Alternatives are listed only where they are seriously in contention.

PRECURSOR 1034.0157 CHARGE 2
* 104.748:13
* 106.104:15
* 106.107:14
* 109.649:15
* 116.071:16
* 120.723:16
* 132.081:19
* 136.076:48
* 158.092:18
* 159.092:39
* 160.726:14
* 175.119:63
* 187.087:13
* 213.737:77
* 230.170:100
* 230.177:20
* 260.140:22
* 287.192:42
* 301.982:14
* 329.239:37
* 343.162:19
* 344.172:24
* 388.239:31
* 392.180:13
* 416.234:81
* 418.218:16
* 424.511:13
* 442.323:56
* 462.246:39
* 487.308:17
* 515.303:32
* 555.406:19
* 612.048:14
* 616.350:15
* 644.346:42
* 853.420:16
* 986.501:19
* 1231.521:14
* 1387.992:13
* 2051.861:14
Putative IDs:
- [TMT6plex]-GEVELNDIDYLDTWR, probability 99%
Modified residues: a TMT 6/10/11-plex tag on the N-terminus | Chemical formula: C89[13C]4H140N21[15N]O31 | Precursor error: +0.4 ppm | Share of listed intensity explained: 58% | Backbone bonds with an ion: 8 of 14 | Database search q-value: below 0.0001 | Residues the ladder does not order: L5-D7, I8-D9, Y10-D12, T13-W14
Assignments:
cleaved tag 230.170
b2 416.234
y1 175.119
Y immonium 136.076
b4 644.346
b1 287.192
W immonium 159.092
y3 462.246
b3 515.303
a2 388.239
y2-NH3 344.172
int. LND 343.162
b7 986.501
y1-NH3 158.092
a3 487.308
y6 853.420
a4 616.350
int. IDY 392.180

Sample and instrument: Sample origin: Drosophila melanogaster. Experimental condition: material: whole embryos; time: 3-5 h after egg laying (post-MZT); extract: iPOND streptavidin pull-down of EdU-labelled nascent chromatin; multiplexed conditions: EdU pulse and thymidine chase replicates. Proteins were subjected to digestion with trypsin. Fragmentation was done with HCD.